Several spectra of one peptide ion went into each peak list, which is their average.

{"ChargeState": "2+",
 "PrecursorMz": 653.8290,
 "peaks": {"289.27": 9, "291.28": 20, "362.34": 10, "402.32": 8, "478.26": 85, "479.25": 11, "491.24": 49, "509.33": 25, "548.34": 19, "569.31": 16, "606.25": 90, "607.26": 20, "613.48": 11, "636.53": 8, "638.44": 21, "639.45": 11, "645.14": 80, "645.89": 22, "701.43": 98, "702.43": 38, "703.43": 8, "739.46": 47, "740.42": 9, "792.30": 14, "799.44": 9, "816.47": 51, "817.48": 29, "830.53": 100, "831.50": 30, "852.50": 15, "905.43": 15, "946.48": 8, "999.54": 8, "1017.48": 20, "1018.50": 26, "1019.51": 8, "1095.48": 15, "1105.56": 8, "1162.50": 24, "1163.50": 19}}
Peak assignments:
402.32  y4
701.43  y6 +WL
816.47  y7 +D
1105.56  y10 +SSD
491.24  b4
606.25  b5 +D
792.30  b6 +W
905.43  b7 +L
799.44  y7-NH3
289.27  y3 or b2
1018.50  y9 or b8
645.14  precursor-H2O^2
607.26  b5 iso1
702.43  y6 iso1
817.48  y7 iso1
Putative IDs:
1. [iTRAQ4plex]-GSSDDWLIGGR (secure)
Modified residues: an iTRAQ 4-plex tag on the N-terminus
Monoisotopic mass: 1305.6435 Da
Protein's organism: Arabidopsis thaliana

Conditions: Taxon: Arabidopsis thaliana. Tandem mass spectra were obtained by CID. Fragment m/z values are accurate only to about 0.5.